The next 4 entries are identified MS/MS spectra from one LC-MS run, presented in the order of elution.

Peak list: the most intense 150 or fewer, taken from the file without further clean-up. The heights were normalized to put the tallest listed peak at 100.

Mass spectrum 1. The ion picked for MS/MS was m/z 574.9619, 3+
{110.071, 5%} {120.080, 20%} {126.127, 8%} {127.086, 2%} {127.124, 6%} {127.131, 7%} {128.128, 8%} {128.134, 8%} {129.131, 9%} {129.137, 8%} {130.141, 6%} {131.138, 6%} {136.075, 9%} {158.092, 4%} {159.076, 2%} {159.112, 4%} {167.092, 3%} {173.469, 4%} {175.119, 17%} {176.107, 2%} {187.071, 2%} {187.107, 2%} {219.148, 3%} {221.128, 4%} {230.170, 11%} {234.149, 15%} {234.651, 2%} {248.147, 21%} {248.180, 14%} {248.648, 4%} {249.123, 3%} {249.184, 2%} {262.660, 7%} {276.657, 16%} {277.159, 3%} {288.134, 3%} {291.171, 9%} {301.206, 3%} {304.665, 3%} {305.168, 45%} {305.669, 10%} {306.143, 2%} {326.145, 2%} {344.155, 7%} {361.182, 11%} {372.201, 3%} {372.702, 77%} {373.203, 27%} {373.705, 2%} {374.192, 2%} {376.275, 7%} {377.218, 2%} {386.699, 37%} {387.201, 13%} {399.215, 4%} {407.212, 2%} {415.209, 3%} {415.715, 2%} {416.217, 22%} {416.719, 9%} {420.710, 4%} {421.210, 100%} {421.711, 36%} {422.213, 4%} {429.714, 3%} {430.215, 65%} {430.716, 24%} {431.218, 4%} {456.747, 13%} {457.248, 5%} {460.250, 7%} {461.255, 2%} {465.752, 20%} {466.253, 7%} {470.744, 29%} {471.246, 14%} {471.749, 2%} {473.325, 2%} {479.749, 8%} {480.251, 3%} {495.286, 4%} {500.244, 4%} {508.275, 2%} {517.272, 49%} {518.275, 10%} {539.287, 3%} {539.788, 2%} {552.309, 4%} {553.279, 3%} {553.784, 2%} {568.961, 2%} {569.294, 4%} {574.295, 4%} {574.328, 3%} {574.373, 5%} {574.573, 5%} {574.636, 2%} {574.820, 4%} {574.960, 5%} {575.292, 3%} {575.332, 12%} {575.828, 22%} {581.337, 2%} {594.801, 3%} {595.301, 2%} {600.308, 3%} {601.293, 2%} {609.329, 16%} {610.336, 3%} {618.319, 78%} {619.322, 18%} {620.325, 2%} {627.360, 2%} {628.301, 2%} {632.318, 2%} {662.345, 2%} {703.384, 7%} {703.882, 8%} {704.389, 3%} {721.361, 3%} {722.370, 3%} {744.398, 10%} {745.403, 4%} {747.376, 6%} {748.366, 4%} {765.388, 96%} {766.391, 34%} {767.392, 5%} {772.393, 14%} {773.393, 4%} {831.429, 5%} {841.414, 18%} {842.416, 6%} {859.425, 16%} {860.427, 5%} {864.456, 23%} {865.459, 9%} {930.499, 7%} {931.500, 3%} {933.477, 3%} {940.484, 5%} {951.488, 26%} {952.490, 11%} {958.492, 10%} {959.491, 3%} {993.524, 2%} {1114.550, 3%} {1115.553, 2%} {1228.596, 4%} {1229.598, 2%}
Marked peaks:
m/z 110.071: H immonium
m/z 120.080: F immonium
m/z 126.127: reporter ion
m/z 127.124: reporter ion
m/z 127.131: reporter ion
m/z 128.128: reporter ion
m/z 128.134: reporter ion
m/z 129.131: reporter ion
m/z 129.137: reporter ion
m/z 130.141: reporter ion
m/z 131.138: reporter ion
m/z 136.075: Y immonium
m/z 158.092: y1-NH3
m/z 159.076: int(TG)
m/z 159.112: int(SV-CO)
m/z 175.119: y1
m/z 187.071: int(GE)
m/z 187.107: int(SV)
m/z 221.128: int(FT-CO)
m/z 230.170: tag ion
m/z 248.147: b2^2+
m/z 248.648: b2^2+ 13C
m/z 249.123: int(FT)
m/z 276.657: b3^2+
m/z 277.159: b3^2+ 13C
m/z 288.134: int(FTG-H2O)
m/z 301.206: b1
m/z 305.168: b4^2+
m/z 305.669: b4^2+ 13C
m/z 306.143: int(FTG)
m/z 344.155: y3-NH3
m/z 361.182: y3
m/z 374.192: y7-H2O^2+
m/z 386.699: b5^2+
m/z 387.201: b5^2+ 13C
m/z 421.210: b6-H2O^2+
m/z 421.711: b6-H2O^2+ 13C
m/z 422.213: b6-H2O^2+ 13C2
m/z 430.215: b6^2+
m/z 430.716: b6^2+ 13C
m/z 431.218: b6^2+ 13C2
m/z 460.250: y4
m/z 461.255: y4 13C
m/z 470.744: b7-H2O^2+
m/z 471.246: b7-H2O^2+ 13C
m/z 471.749: b7-H2O^2+ 13C2
m/z 479.749: b7^2+
m/z 480.251: b7^2+ 13C
m/z 495.286: b2
m/z 500.244: y5-NH3
m/z 517.272: y5
m/z 518.275: y5 13C
m/z 552.309: b3
m/z 553.279: b8^2+
m/z 553.784: b8^2+ 13C
m/z 568.961: p-H2O^3+
m/z 569.294: p-H2O^3+ 13C
m/z 574.960: p^3+
m/z 575.292: p^3+ 13C
m/z 581.337: a4
m/z 594.801: b9-H2O^2+
m/z 595.301: b9-H2O^2+ 13C
m/z 600.308: y6-H2O
m/z 601.293: y6-NH3
m/z 609.329: b4
m/z 610.336: b4 13C
m/z 618.319: y6
m/z 619.322: y6 13C
m/z 620.325: y6 13C2
m/z 632.318: b10^2+
m/z 744.398: a5
m/z 745.403: a5 13C
m/z 747.376: y7-H2O
m/z 748.366: y7-NH3
m/z 765.388: y7
m/z 766.391: y7 13C
m/z 767.392: y7 13C2
m/z 772.393: b5
m/z 773.393: b5 13C
m/z 831.429: a6
m/z 841.414: b6-H2O
m/z 842.416: b6-H2O 13C
m/z 859.425: b6
m/z 860.427: b6 13C
m/z 864.456: y8
m/z 865.459: y8 13C
m/z 930.499: a7
m/z 931.500: a7 13C
m/z 933.477: y9-H2O
m/z 940.484: b7-H2O
m/z 951.488: y9
m/z 952.490: y9 13C
m/z 958.492: b7
m/z 959.491: b7 13C
m/z 1114.550: y10
m/z 1115.553: y10 13C
m/z 1228.596: y12
m/z 1229.598: y12 13C
Proposed sequence: [TMT6plex]-AH[Carbamidomethyl]GGYSVFTGVGER
P(correct): 0.90
Molecular formula: C73[13C]4H116N21[15N]O23
Share of listed intensity explained: 76%
Protein match: ATP synthase subunit beta (CTHT_0006240, G0RYC9)

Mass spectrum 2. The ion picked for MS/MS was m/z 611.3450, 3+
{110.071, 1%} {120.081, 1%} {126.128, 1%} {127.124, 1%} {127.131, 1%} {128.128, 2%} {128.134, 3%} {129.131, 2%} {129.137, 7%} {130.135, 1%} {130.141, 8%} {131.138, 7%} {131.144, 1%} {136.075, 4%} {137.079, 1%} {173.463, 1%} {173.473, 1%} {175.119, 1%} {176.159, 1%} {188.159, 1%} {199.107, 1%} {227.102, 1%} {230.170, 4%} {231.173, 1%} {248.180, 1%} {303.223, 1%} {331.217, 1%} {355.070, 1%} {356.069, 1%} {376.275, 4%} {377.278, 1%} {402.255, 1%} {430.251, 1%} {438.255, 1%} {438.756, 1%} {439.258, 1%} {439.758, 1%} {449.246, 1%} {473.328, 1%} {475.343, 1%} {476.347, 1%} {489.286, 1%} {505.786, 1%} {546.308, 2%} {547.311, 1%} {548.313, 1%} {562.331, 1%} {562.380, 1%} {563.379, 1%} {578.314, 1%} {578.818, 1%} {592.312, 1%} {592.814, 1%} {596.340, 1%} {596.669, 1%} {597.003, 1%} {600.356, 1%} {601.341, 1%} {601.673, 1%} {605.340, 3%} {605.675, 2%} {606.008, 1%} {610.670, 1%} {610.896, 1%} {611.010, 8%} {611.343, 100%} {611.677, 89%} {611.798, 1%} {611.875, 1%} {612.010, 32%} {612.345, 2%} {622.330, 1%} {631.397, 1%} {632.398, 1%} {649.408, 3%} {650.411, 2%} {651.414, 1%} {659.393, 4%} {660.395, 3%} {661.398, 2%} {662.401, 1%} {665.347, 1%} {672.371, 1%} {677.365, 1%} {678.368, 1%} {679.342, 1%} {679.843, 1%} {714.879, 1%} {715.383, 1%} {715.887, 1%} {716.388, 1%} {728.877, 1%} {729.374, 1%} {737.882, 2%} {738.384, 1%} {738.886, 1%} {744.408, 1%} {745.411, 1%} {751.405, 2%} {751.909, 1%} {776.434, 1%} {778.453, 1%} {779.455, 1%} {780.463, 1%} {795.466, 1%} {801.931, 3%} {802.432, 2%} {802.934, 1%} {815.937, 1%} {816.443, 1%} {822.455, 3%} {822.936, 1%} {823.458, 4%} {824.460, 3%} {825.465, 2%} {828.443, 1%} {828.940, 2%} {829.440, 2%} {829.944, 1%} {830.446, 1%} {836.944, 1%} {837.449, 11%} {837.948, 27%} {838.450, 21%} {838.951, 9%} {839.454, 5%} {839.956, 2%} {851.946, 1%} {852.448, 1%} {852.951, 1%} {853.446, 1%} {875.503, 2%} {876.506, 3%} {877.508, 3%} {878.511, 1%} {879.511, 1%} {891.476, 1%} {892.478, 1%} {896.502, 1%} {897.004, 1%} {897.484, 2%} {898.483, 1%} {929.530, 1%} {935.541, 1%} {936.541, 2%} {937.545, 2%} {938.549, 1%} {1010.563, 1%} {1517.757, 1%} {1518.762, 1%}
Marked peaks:
m/z 126.128: reporter ion
m/z 127.124: reporter ion
m/z 127.131: reporter ion
m/z 128.128: reporter ion
m/z 128.134: reporter ion
m/z 129.131: reporter ion
m/z 129.137: reporter ion
m/z 130.135: reporter ion
m/z 130.141: reporter ion
m/z 131.138: reporter ion
m/z 131.144: reporter ion
m/z 136.075: Y immonium
m/z 137.079: Y immonium 13C
m/z 230.170: tag ion
m/z 231.173: tag ion 13C
m/z 303.223: a1
m/z 331.217: b1
m/z 376.275: y1
m/z 377.278: y1 13C
m/z 402.255: b2
m/z 449.246: y6^2+
m/z 475.343: y2
m/z 476.347: y2 13C
m/z 489.286: b3
m/z 505.786: y7^2+
m/z 546.308: b4
m/z 547.311: b4 13C
m/z 548.313: b4 13C2
m/z 562.380: y3
m/z 563.379: y3 13C
m/z 578.314: y8-H2O^2+
m/z 578.818: y8-H2O^2+ 13C
m/z 605.340: p-H2O^3+
m/z 605.675: p-H2O^3+ 13C
m/z 606.008: p-H2O^3+ 13C2
m/z 611.343: p^3+
m/z 611.677: p^3+ 13C
m/z 612.010: p^3+ 13C2
m/z 612.345: p^3+ 13C3
m/z 631.397: y4-H2O
m/z 649.408: y4
m/z 650.411: y4 13C
m/z 651.414: y4 13C2
m/z 659.393: b5
m/z 660.395: b5 13C
m/z 661.398: b5 13C2
m/z 662.401: b5 13C3
m/z 672.371: y10^2+
m/z 715.887: y11^2+
m/z 716.388: y11^2+ 13C
m/z 751.405: y12^2+
m/z 751.909: y12^2+ 13C
m/z 822.455: b6
m/z 897.484: y6
m/z 898.483: y6 13C
m/z 935.541: b7
m/z 1010.563: y7
Proposed sequence: [TMT6plex]-TASGIYLPESSVK[TMT6plex] + a sodium ion in place of a proton (+21.982 Da) (site open)
P(correct): 0.90
Protein match: Putative mitochondrial 10 kDa heat shock protein (CTHT_0031390, G0S4L1)

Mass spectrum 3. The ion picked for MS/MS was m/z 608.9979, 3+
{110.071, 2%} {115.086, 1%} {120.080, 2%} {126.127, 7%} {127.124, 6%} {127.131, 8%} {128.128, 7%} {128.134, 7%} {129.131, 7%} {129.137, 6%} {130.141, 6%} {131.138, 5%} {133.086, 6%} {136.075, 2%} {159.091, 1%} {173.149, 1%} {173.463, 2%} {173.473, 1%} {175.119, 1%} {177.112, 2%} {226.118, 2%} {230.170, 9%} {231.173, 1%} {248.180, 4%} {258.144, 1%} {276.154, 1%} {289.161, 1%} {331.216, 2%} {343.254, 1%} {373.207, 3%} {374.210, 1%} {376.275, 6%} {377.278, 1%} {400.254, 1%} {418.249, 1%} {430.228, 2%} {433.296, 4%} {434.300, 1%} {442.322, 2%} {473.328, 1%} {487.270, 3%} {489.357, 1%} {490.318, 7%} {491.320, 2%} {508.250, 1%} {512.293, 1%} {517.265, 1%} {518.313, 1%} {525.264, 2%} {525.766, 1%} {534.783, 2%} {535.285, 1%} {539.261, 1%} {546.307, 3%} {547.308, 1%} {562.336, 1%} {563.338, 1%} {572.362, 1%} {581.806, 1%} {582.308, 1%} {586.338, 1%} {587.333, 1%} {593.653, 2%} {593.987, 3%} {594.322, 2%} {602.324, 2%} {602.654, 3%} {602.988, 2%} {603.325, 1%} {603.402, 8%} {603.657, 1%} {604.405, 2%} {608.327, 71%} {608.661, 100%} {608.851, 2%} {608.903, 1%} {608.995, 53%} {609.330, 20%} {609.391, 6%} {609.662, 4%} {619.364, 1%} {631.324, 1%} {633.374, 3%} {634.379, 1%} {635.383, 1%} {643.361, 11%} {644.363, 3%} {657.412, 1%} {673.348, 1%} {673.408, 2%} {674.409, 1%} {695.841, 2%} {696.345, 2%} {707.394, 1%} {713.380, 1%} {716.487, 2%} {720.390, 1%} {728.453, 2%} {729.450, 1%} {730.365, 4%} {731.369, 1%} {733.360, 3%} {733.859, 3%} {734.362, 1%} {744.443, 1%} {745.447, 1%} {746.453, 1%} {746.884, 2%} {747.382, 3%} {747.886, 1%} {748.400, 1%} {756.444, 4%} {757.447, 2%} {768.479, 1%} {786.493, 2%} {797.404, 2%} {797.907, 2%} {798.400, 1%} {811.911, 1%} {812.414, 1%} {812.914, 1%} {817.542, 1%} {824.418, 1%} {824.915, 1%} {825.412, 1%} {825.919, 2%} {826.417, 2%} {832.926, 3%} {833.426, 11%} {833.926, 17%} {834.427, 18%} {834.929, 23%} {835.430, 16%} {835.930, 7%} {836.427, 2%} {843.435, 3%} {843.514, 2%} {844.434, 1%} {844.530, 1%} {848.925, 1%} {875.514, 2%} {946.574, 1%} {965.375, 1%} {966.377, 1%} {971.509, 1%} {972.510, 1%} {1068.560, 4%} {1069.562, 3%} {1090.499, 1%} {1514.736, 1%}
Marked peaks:
m/z 110.071: H immonium
m/z 126.127: reporter ion
m/z 127.124: reporter ion
m/z 127.131: reporter ion
m/z 128.128: reporter ion
m/z 128.134: reporter ion
m/z 129.131: reporter ion
m/z 129.137: reporter ion
m/z 130.141: reporter ion
m/z 131.138: reporter ion
m/z 175.119: y1
m/z 230.170: tag ion
m/z 231.173: tag ion 13C
m/z 487.270: b3
m/z 512.293: y4
m/z 534.783: y9^2+
m/z 535.285: y9^2+ 13C
m/z 586.338: b4
m/z 643.361: b5
m/z 644.363: b5 13C
m/z 728.453: a6
m/z 729.450: a6 13C
m/z 730.365: y6
m/z 731.369: y6 13C
m/z 756.444: b6
m/z 757.447: b6 13C
m/z 826.417: y7-NH3
m/z 971.509: y8
m/z 972.510: y8 13C
m/z 1068.560: y9
m/z 1069.562: y9 13C
Proposed sequence: [TMT6plex]-AADVGIPQLSMHSIR selected as M+1
P(correct): 0.90
Molecular formula: C76[13C]4H135N22[15N]O23S
Share of listed intensity explained: 18%
Protein match: Aminopeptidase-like protein (CTHT_0065300, G0SG74)

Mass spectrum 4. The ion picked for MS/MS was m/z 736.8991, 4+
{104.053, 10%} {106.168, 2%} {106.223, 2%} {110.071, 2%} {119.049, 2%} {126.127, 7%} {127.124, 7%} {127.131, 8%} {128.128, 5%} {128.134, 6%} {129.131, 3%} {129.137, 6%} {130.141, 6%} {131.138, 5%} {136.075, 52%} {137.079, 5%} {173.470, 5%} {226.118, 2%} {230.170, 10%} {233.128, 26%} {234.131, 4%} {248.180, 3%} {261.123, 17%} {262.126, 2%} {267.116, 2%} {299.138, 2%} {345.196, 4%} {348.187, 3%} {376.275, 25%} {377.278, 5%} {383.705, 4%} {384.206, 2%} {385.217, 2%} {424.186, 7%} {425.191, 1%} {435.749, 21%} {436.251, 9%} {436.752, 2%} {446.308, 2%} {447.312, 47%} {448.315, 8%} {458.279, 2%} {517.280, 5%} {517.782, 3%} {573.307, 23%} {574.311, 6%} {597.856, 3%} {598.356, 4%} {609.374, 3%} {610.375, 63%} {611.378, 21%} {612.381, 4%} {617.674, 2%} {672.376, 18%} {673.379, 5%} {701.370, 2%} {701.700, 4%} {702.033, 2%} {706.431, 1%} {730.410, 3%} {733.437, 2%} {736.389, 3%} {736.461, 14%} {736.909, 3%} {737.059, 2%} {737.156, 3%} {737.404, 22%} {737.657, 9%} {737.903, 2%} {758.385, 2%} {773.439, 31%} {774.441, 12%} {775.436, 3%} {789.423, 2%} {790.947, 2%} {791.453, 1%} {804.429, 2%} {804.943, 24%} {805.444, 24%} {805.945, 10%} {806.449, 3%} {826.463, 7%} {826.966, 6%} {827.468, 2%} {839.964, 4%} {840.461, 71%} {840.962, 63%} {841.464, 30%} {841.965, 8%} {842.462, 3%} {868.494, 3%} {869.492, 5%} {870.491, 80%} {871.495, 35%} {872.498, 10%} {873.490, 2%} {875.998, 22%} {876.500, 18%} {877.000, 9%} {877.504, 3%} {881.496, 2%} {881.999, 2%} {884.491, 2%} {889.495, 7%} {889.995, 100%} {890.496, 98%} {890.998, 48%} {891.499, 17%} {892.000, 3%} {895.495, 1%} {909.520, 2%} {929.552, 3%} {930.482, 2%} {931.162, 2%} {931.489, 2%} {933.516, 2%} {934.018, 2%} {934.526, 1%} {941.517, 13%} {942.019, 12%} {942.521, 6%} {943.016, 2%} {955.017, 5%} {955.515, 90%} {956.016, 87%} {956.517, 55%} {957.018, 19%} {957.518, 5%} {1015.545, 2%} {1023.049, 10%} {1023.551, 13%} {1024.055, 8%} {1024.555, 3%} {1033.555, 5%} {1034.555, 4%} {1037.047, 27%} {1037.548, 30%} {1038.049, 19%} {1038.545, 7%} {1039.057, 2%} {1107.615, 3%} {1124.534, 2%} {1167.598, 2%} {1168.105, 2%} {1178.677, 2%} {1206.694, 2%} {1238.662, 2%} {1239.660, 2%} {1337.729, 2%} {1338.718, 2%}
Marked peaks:
m/z 104.053: M immonium
m/z 126.127: reporter ion
m/z 127.124: reporter ion
m/z 127.131: reporter ion
m/z 128.128: reporter ion
m/z 128.134: reporter ion
m/z 129.131: reporter ion
m/z 129.137: reporter ion
m/z 130.141: reporter ion
m/z 131.138: reporter ion
m/z 136.075: Y immonium
m/z 137.079: Y immonium 13C
m/z 230.170: tag ion
m/z 233.128: int(YP-CO)
m/z 234.131: int(YP-CO) 13C
m/z 261.123: int(YP)
m/z 262.126: int(YP) 13C
m/z 345.196: b1
m/z 376.275: y1
m/z 377.278: y1 13C
m/z 424.186: int(YPY)
m/z 425.191: int(YPY) 13C
m/z 435.749: y5^2+
m/z 436.251: y5^2+ 13C
m/z 436.752: y5^2+ 13C2
m/z 447.312: y2
m/z 448.315: y2 13C
m/z 458.279: b2
m/z 517.280: y6^2+
m/z 517.782: y6^2+ 13C
m/z 573.307: b3
m/z 574.311: b3 13C
m/z 597.856: b9^2+
m/z 598.356: b9^2+ 13C
m/z 610.375: y3
m/z 611.378: y3 13C
m/z 612.381: y3 13C2
m/z 672.376: b4
m/z 673.379: b4 13C
m/z 773.439: y4
m/z 774.441: y4 13C
m/z 804.943: b13^2+
m/z 805.444: b13^2+ 13C
m/z 805.945: b13^2+ 13C2
m/z 806.449: b13^2+ 13C3
m/z 840.461: b14^2+
m/z 840.962: b14^2+ 13C
m/z 841.464: b14^2+ 13C2
m/z 841.965: b14^2+ 13C3
m/z 868.494: b6
m/z 869.492: b6 13C
m/z 870.491: y5
m/z 871.495: y5 13C
m/z 872.498: y5 13C2
m/z 889.995: b15^2+
m/z 890.496: b15^2+ 13C
m/z 890.998: b15^2+ 13C2
m/z 891.499: b15^2+ 13C3
m/z 955.515: b16^2+
m/z 956.016: b16^2+ 13C
m/z 956.517: b16^2+ 13C2
m/z 957.018: b16^2+ 13C3
m/z 1033.555: y6
m/z 1034.555: y6 13C
m/z 1037.047: b17^2+
m/z 1037.548: b17^2+ 13C
m/z 1038.049: b17^2+ 13C2
m/z 1038.545: b17^2+ 13C3
Proposed sequence: [TMT6plex]-DLDVPVAVRPTSEAVMYPYYAK[TMT6plex] selected as M+2
P(correct): 0.99
Molecular formula: C130[13C]8H214N28[15N]2O38S
Share of listed intensity explained: 82%
Protein match: proline--tRNA ligase (CTHT_0036140, G0S7A3)

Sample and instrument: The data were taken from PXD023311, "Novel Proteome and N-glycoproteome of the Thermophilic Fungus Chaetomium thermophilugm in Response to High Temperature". The material is from Thermochaetoides thermophila. Conditions of this sample: strain: CGMCC 3.17990; material: mycelium; medium: CCM medium; time: 3 days growth; temperature: 30, 50 and 55 °C mixed in one TMT set; fraction: 9. Proteolysis was carried out with trypsin. Instrument used: Q Exactive Plus. Fragmentation used: HCD.